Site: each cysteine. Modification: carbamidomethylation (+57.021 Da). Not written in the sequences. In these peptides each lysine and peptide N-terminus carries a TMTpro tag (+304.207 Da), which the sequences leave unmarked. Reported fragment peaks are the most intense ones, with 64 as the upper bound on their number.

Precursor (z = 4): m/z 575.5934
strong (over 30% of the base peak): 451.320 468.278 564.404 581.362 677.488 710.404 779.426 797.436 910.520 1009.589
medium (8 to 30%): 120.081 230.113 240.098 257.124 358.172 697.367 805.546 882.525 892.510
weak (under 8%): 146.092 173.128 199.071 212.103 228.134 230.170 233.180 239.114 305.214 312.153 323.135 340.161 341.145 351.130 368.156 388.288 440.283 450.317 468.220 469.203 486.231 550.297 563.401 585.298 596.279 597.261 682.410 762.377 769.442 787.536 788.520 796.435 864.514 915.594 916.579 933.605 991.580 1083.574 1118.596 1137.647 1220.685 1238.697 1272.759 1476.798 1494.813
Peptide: YLESLVQTQQQLIK
Match probability: 0.99
Elemental formula: C92[13C]14H177N21[15N]4O30
Backbone bonds with an ion: 13 of 13
Residues whose order the peaks leave open: none
Ion assignments:
mz,ion
212.103,int. QT-H2O
228.134,int. VQ
230.113,int. QT
257.124,int. QQ
305.214,tag ion
340.161,int. QTQ-H2O
358.172,int. QTQ
440.283,a1
451.320,y1
468.278,b1
486.231,int. QTQQ
564.404,y2
581.362,b2
677.488,y3
682.410,a3
710.404,b3
769.442,a4
779.426,b4-H2O
787.536,y4-H2O
788.520,y4-NH3
797.436,b4
805.546,y4
882.525,a5
892.510,b5-H2O
910.520,b5
916.579,y5-NH3
933.605,y5
991.580,b6-H2O
1009.589,b6
1137.647,b7
1220.685,b8-H2O
1238.697,b8
1272.759,y8-H2O
1476.798,b10-H2O
1494.813,b10

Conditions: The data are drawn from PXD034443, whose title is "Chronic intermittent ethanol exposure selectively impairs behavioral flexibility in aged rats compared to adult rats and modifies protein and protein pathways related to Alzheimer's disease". The sample derives from Rattus norvegicus. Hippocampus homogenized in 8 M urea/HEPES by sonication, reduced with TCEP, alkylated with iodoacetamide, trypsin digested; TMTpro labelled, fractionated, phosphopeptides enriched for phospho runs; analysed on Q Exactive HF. Sample conditions: material: hippocampus; time: aged (70 weeks old at start); tmt mix: ethanol gavage and water gavage rats; fraction: 14. Cleavage enzyme: trypsin. Instrument for these spectra: Q Exactive HF.